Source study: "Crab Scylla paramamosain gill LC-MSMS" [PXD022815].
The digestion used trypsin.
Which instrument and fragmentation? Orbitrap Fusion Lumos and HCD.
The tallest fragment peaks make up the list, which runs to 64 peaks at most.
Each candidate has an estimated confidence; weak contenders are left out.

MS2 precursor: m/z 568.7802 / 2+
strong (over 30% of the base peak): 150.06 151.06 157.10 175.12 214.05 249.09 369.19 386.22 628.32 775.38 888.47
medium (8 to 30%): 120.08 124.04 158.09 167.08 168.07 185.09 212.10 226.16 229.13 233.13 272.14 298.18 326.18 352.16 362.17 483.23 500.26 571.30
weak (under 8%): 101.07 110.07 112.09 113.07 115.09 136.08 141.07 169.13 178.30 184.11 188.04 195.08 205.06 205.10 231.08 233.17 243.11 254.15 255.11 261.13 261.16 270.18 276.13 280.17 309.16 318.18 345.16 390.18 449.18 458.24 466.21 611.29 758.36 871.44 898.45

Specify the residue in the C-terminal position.
It is arginine (R).

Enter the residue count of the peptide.
The peptide has 10 residues.

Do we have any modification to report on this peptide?
Yes. Reportable: oxidation on M2.

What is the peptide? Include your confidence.
TM(ox)LFGANPNR 99%

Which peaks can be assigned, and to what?
mz,ion
775.38,y7
249.09,b2
628.32,y6
888.47,y8
369.19,y3-NH3
175.12,y1
386.22,y3
185.09,b2-CH4SO
212.10,int. NP
272.14,y2-NH3
483.23,y4-NH3
500.26,y4
298.18,b3-CH4SO
362.17,b3
120.08,immonium F
571.30,y5
233.13,int. M(ox)L-CO
158.09,y1-NH3
758.36,y7-NH3
233.17,int. LF-CO
231.08,b2-H2O
611.29,y6-NH3
205.10,int. FG
390.18,int. FGAN
318.18,int. LFG
243.11,int. GAN
871.44,y8-NH3
276.13,int. FGA
112.09,immonium R-NH3
261.13,int. M(ox)L
261.16,int. LF
184.11,int. NP-CO

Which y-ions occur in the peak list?
y1, y3, y4, y5, y6, y7 and y8.

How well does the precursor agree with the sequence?
The computed m/z is 568.7795; the error is therefore +1.2 ppm.

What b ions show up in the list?
b2 and b3.